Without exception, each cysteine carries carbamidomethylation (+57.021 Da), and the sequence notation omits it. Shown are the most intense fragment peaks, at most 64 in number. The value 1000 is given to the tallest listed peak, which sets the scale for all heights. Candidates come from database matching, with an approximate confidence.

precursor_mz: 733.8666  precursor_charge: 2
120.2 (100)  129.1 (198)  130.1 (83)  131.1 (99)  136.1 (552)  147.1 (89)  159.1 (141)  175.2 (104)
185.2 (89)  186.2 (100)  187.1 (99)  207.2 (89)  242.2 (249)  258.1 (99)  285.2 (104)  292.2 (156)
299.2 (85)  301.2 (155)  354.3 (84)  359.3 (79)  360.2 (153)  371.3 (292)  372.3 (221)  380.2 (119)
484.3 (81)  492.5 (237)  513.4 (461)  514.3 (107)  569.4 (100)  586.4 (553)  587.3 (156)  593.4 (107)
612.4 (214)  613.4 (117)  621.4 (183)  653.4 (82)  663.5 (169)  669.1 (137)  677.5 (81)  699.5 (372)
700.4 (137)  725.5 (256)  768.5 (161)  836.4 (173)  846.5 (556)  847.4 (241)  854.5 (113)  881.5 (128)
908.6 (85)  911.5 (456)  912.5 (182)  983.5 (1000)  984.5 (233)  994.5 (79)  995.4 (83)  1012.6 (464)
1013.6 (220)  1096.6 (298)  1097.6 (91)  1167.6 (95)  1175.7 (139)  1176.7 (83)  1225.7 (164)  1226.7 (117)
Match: AGYYTGEIVPSGPR
Reliability: almost certain
Formula: C66H99N17O21
Calculated monoisotopic mass: 1465.7201 Da
Error: -1.0 ppm
Matched intensity: 32%
Bonds covered: 9 of 13
Protein: GST C-terminal domain-containing protein (A0A913Y6R7)
Observed mass: 1465.719 Da
Order not fixed by the main ion series: A1-G2, P10-P13
Fragment matches: 175.2 y1; 513.4 y5; 612.4 y6; 725.5 y7; 854.5 y8; 911.5 y9; 1012.6 y10; 1175.7 y11; 129.1 b2; 292.2 b3; 994.5 y10-H2O; 1167.6 a12; 136.1 Imm-Y; 514.3 y5 iso1; 912.5 y9 iso1; 1013.6 y10 iso1; 1176.7 y11 iso1

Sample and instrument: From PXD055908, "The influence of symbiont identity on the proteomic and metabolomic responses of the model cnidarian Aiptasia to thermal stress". The biological material was derived from Exaiptasia diaphana. The study asks how the identity of the dinoflagellate symbiont (native Breviolum minutum versus non-native Symbiodinium microadriaticum or Durusdinium trenchii) shapes the host proteome and metabolome response of the anemone Aiptasia to heat stress. Inoculated anemones were kept at control temperature or ramped to 32 °C, with 5 replicate jars per symbiont and temperature, and the host fraction was analysed. Sample details: material: host tissue fraction (symbionts removed). The protease here was trypsin. Instrument: Orbitrap Fusion Lumos; fragmentation: HCD. Low-resolution MS/MS; allow 0.5 m/z on fragment masses.